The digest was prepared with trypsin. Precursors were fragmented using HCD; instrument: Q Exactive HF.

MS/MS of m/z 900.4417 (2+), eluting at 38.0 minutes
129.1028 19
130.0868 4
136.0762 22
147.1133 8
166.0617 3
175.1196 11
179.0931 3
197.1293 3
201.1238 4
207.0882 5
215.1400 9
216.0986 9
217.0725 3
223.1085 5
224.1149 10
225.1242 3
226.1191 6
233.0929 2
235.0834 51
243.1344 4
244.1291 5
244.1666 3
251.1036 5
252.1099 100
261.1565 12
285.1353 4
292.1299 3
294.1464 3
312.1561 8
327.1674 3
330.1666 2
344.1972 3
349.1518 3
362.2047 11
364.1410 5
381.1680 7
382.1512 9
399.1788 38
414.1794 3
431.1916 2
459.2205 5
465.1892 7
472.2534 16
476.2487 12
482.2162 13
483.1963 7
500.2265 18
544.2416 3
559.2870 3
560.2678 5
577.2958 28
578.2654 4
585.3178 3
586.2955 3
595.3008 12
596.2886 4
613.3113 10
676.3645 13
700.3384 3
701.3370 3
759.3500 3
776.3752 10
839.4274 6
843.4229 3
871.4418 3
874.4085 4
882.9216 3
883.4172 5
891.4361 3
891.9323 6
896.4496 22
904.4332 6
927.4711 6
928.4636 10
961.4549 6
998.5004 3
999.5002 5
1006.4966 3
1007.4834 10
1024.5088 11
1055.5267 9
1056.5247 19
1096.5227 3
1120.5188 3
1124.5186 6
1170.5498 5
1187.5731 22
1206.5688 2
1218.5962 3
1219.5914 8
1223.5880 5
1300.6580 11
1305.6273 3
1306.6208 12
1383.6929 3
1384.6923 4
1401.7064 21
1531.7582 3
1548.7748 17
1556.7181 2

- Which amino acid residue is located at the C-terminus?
  Lysine (K).

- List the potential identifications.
  1) NHFTLYQGYVTNTNK (almost certain)

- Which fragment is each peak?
  y1-H2O (129.1028), y1-NH3 (130.0868), immonium Y (136.0762), y1 (147.1133), int(TL-H2O) (197.1293), int(VT) (201.1238), int(TL) (215.1400), int(TN) (216.0986), a2 (224.1149), b2-NH3 (235.0834), y2-NH3 (244.1291), b2 (252.1099), y2 (261.1565), int(HF) (285.1353), int(YQ) (292.1299), y3-H2O (344.1972), int(YQG) (349.1518), y3 (362.2047), b3-H2O (381.1680), b3-NH3 (382.1512), b3 (399.1788), int(TNTN) (431.1916), y4-NH3 (459.2205), y4 (476.2487), b4-H2O (482.2162), b4-NH3 (483.1963), b4 (500.2265), y5-H2O (559.2870), y5-NH3 (560.2678), y5 (577.2958), a5 (585.3178), b5-H2O (595.3008), b5-NH3 (596.2886), b5 (613.3113), y6 (676.3645), b6-NH3 (759.3500), b6 (776.3752), y7 (839.4274), y14 2+ (843.4229), prec-H2O 2+ (891.4361), prec-NH3 2+ (891.9323), y8 (896.4496), b7 (904.4332), b8 (961.4549), y9-H2O (1006.4966), y9-NH3 (1007.4834), y9 (1024.5088), a9 (1096.5227), b9 (1124.5186), y10-NH3 (1170.5498), y10 (1187.5731), b10-NH3 (1206.5688), b10 (1223.5880), y11 (1300.6580), b11-H2O (1306.6208), y12-H2O (1383.6929), y12-H2O iso1 (1384.6923), y12 (1401.7064), y13-NH3 (1531.7582), y13 (1548.7748)

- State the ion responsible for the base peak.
  That peak, m/z 252.1099, is b2: the first 2 residues (NH), charge 1+.

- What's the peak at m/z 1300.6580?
  m/z: 1300.6580 | Ion: y11 | Description: the last 11 residues (LYQGYVTNTNK), charge 1+

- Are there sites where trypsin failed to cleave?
  None present.